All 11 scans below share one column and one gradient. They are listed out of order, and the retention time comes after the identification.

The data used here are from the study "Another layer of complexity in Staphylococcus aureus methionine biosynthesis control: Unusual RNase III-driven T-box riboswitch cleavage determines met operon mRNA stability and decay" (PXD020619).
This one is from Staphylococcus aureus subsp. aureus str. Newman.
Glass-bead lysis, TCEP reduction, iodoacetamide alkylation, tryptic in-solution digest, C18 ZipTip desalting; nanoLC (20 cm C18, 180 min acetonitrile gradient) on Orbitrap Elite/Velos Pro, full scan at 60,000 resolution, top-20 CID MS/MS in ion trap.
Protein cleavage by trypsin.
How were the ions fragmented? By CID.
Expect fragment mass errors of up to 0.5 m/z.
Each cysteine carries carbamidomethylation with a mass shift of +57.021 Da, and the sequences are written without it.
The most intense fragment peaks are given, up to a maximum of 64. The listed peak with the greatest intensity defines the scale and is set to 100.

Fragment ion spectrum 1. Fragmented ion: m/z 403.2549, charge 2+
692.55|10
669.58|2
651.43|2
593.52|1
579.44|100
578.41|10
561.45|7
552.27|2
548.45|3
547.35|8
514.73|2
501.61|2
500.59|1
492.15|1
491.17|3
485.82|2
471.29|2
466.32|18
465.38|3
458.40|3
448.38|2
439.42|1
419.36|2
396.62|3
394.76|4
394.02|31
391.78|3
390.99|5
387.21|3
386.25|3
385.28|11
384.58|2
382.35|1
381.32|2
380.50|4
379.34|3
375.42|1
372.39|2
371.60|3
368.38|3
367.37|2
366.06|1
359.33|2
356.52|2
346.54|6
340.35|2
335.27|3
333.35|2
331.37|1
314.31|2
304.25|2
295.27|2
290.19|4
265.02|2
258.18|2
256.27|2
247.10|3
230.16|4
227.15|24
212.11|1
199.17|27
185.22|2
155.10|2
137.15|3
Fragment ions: a2+ at 199.17 | b2+ at 227.15 | b3+ at 340.35 | y3+ at 379.34 | p-H2O++ at 394.02 | y4-H2O+ at 448.38 | y4+ at 466.32 | y5-H2O+ at 561.45 | y5+ at 579.44 | b6+ at 651.43 | y6+ at 692.55
ID: ILISSHK[Label:13C(6)15N(2)] 0.99
RT: 22.6 min

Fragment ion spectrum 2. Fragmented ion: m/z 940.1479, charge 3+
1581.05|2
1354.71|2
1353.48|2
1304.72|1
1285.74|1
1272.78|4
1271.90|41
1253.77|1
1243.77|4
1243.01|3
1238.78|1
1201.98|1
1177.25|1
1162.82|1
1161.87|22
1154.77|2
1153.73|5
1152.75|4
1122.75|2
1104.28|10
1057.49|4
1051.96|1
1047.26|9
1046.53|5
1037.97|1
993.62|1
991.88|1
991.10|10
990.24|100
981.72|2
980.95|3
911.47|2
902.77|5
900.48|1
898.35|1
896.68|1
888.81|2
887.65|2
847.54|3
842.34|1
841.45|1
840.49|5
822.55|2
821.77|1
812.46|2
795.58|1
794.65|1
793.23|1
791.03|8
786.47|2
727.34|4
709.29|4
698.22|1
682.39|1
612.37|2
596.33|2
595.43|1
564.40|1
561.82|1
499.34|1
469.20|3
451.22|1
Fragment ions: b6+ at 727.34 | y14++ at 791.03 | b7+ at 840.49 | b7+ isotope at 841.45 | y15++ at 847.54 | y8+ at 887.65 | y8+ isotope at 888.81 | y24+++ at 902.77 | y18++ at 990.24 | y19++ at 1046.53 | y20++ at 1104.28 | y21-H2O++ at 1152.75 | y21++ at 1161.87 | y23++ at 1271.90 | y14+ at 1581.05
ID: IYGYDDIPSTLPVFDK[Label:13C(6)15N(2)]VTSGQLTDR[Label:13C(6)15N(4)] 0.99
RT: 134.6 min

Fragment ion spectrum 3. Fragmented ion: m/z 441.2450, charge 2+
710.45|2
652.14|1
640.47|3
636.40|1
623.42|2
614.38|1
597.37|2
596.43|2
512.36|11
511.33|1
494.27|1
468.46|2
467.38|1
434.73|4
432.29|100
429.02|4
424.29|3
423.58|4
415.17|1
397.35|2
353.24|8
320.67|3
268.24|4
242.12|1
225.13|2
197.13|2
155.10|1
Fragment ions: y2+ at 268.24 | y5++ at 320.67 | b3-NH3+ at 353.24 | y3+ at 397.35 | p-H2O++ at 432.29 | y4+ at 512.36 | b5-NH3+ at 597.37 | b5+ at 614.38 | y5-NH3+ at 623.42 | y5+ at 640.47
ID: QLQDELK[Label:13C(6)15N(2)] 0.99
RT: 45.1 min

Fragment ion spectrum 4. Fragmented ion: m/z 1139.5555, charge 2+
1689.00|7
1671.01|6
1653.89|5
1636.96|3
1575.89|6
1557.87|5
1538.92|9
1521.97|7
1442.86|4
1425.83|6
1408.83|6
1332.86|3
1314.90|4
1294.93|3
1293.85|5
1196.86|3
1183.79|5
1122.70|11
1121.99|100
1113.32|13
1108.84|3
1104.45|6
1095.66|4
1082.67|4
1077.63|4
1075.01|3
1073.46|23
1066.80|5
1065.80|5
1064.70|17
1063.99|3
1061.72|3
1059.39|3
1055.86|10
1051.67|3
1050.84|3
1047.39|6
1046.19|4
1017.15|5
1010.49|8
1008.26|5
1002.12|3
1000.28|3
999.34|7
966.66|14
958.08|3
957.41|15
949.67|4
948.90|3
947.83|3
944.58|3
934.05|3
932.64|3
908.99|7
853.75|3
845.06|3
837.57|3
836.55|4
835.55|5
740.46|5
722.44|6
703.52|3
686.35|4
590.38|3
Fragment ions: y5+ at 590.38 | y6+ at 703.52 | b6-H2O+ at 722.44 | b6+ at 740.46 | b7-H2O+ at 835.55 | b8-H2O+ at 949.67 | b16++ at 966.66 | y9-H2O+ at 1064.70 | y9-H2O+ isotope at 1065.80 | b18++ at 1073.46 | b9-H2O+ at 1077.63 | y9+ at 1082.67 | b9+ at 1095.66 | y10+ at 1183.79 | y11-H2O+ at 1293.85 | y11-H2O+ isotope at 1294.93 | b11+ at 1332.86 | y12-NH3+ at 1408.83 | y12+ at 1425.83 | b12-H2O+ at 1442.86 | y13-NH3+ at 1521.97 | y13+ at 1538.92 | b13-H2O+ at 1557.87 | b13+ at 1575.89 | y14-NH3+ at 1636.96 | y14+ at 1653.89 | b14-H2O+ at 1671.01 | b14+ at 1689.00
ID: EEK[Label:13C(6)15N(2)]TEDINQTK[Label:13C(6)15N(2)]QDIQDTLN 0.99
RT: 79.2 min

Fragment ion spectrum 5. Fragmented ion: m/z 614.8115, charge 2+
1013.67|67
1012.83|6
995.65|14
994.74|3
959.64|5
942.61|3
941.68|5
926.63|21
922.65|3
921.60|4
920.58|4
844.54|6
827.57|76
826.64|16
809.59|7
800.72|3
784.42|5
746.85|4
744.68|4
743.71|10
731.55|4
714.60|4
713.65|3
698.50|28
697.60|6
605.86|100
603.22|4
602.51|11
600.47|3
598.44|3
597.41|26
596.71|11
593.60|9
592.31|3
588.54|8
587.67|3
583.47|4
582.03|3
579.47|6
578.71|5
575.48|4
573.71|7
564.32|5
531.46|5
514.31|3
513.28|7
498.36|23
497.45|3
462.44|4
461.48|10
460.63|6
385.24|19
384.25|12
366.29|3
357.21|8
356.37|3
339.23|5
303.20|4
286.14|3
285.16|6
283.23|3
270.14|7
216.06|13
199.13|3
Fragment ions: b2-NH3+ at 199.13 | b2+ at 216.06 | b3-H2O+ at 285.16 | b3+ at 303.20 | b4-H2O+ at 384.25 | y3+ or b4-NH3+ at 385.24 | y4+ at 498.36 | b5-H2O+ at 513.28 | b5+ at 531.46 | p-H2O++ at 605.86 | y6+ at 698.50 | b7+ at 731.55 | y7-H2O+ at 809.59 | b8-H2O+ at 826.64 | y7+ at 827.57 | b8+ at 844.54 | y8+ at 926.63 | b9+ at 959.64 | y9-H2O+ at 995.65 | y9+ at 1013.67
ID: TNSVESLLDDK[Label:13C(6)15N(2)] 0.99
RT: 81.6 min

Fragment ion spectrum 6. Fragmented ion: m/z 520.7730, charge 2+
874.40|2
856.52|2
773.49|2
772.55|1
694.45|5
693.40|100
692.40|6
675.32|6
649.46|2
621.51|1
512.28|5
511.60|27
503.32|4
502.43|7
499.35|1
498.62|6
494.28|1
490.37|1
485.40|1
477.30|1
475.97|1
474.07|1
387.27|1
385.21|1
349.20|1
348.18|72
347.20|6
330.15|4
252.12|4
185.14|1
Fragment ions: y1+ at 185.14 | b3-H2O+ at 347.20 | y2+ at 348.18 | p-H2O++ at 511.60 | b6-H2O+ at 675.32 | b6+ at 693.40 | b6+ isotope at 694.45 | y6+ at 773.49
ID: R[Label:13C(6)15N(4)]TPVNDYR[Label:13C(6)15N(4)] 0.98
RT: 22.3 min

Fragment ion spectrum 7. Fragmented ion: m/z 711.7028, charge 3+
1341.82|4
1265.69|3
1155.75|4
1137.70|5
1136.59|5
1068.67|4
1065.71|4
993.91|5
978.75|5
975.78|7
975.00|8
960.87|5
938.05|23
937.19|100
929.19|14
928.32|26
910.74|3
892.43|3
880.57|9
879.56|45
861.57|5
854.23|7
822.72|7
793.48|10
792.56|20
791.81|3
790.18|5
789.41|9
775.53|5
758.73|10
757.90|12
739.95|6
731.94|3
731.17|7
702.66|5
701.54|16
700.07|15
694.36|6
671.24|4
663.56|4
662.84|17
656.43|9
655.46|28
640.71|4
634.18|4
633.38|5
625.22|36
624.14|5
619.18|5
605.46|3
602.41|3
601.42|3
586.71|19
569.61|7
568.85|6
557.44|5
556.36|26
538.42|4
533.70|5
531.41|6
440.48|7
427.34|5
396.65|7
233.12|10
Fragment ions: a2+ at 233.12 | y3+ at 427.34 | y7++ at 440.48 | y4-H2O+ at 538.42 | y4+ at 556.36 | y4+ isotope at 557.44 | y10++ at 568.85 | y15+++ at 586.71 | y16+++ at 625.22 | y11++ at 633.38 | y5+ at 655.46 | y5+ isotope at 656.43 | y12++ at 701.54 | b13++ at 739.95 | y13++ at 757.90 | y6-NH3+ at 775.53 | b14++ at 789.41 | y6+ at 792.56 | y6+ isotope at 793.48 | y14++ at 822.72 | b15++ at 854.23 | y7-H2O+ at 861.57 | y7+ at 879.56 | y7+ isotope at 880.57 | b16++ at 910.74 | y16-H2O++ at 928.32 | y16++ at 937.19 | b17++ at 975.00 | y8+ at 978.75 | y9+ at 1065.71 | b9+ at 1068.67 | y10+ at 1136.59 | b10-H2O+ at 1137.70 | b10+ at 1155.75 | y11+ at 1265.69 | b12+ at 1341.82
ID: FIDNELK[Label:13C(6)15N(2)]EASVSHVEIER[Label:13C(6)15N(4)] 0.99
RT: 79.2 min

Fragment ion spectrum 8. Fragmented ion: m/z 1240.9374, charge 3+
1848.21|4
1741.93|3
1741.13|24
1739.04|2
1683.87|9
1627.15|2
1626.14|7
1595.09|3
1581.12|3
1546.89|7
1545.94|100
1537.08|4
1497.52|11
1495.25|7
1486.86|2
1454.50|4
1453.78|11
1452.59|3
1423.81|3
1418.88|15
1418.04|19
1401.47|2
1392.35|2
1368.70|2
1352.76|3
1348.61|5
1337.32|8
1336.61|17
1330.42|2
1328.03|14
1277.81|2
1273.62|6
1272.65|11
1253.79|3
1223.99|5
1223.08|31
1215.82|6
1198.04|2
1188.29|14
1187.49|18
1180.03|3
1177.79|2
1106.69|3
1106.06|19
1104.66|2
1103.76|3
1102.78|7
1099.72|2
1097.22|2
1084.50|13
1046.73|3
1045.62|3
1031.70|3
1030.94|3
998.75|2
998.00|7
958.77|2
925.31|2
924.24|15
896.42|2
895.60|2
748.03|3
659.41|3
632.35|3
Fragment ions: b5+ at 632.35 | y19++ at 895.60 | y20++ at 924.24 | y10+ at 958.77 | y11+ at 1045.62 | y12+ at 1102.78 | y12+ isotope at 1103.76 | y23++ at 1106.06 | y24++ at 1187.49 | y13+ at 1215.82 | y25++ at 1223.08 | b23++ at 1253.79 | y26++ at 1272.65 | b11+ at 1277.81 | y27++ at 1336.61 | b12+ at 1348.61 | y14+ at 1352.76 | y28++ at 1418.04 | y15+ at 1423.81 | b31++ at 1581.12
ID: LQDDCPSAYQVAYSEFGPVVAAHLGSGGLGLGYVGR[Label:13C(6)15N(4)] 0.99
RT: 140.2 min

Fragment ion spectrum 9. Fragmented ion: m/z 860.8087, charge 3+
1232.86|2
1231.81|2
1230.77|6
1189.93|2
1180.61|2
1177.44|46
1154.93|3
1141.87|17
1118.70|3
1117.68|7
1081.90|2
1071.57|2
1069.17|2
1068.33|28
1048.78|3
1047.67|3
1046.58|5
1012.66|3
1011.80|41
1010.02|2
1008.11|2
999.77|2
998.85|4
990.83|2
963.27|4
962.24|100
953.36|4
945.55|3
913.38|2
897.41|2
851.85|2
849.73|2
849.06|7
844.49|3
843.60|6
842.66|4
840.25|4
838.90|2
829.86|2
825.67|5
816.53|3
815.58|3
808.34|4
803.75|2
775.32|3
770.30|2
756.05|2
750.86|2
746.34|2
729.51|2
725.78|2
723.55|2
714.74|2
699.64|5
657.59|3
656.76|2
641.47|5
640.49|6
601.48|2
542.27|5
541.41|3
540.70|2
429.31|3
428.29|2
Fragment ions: y6+ at 770.30 | y16++ at 962.24 | y17++ at 1011.80 | y18++ at 1068.33 | y19++ at 1141.87 | y20++ at 1177.44
ID: QVAFLVPTTILAQQHYETLIER[Label:13C(6)15N(4)] 0.99
RT: 129.8 min

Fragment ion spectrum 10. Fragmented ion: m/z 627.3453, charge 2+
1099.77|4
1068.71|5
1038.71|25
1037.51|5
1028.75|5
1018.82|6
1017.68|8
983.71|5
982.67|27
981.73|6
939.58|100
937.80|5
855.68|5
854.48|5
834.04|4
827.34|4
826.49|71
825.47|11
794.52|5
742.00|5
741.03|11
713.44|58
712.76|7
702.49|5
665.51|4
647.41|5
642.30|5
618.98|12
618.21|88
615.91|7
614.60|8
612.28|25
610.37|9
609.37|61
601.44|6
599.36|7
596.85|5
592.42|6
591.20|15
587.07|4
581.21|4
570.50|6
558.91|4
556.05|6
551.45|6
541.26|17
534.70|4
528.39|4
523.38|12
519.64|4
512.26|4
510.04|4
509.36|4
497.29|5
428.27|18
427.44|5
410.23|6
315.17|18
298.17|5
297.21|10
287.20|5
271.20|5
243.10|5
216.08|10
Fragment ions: b2+ at 216.08 | a3+ at 287.20 | y3+ or b3-H2O+ at 297.21 | b3+ at 315.17 | b4-H2O+ at 410.23 | b4+ at 428.27 | y5+ at 497.29 | b5-H2O+ at 523.38 | b5+ at 541.26 | y6+ at 612.28 | p-H2O++ at 618.21 | y7+ at 713.44 | y8+ at 826.49 | y8+ isotope at 827.34 | y9+ at 939.58 | y10+ at 1038.71
ID: NTVLITDEAAAK[Label:13C(6)15N(2)] 0.99
RT: 55.8 min

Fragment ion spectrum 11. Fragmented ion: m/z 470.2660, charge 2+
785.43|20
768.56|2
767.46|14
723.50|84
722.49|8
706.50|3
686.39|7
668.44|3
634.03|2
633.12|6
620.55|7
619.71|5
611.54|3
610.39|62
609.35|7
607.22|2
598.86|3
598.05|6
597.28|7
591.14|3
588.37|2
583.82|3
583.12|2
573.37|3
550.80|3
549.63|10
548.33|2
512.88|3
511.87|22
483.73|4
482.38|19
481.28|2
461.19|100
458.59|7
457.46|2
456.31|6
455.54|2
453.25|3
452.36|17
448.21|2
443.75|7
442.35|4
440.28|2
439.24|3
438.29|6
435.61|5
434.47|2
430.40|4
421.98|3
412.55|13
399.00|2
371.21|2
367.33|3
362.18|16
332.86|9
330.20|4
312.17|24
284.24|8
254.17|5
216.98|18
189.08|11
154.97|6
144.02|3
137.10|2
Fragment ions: a2+ at 189.08 | b2+ at 216.98 | y2+ at 254.17 | b3-H2O+ at 312.17 | b3+ at 330.20 | y6++ at 362.18 | y3+ at 367.33 | p-H2O++ at 461.19 | y4+ at 482.38 | b5+ at 573.37 | y5+ at 610.39 | y5+ isotope at 611.54 | b6-H2O+ at 668.44 | b6+ at 686.39 | y6-NH3+ at 706.50 | y6+ at 723.50 | b7-H2O+ at 767.46 | b7+ at 785.43
ID: DTLQDLVK[Label:13C(6)15N(2)] 0.99
RT: 83.0 min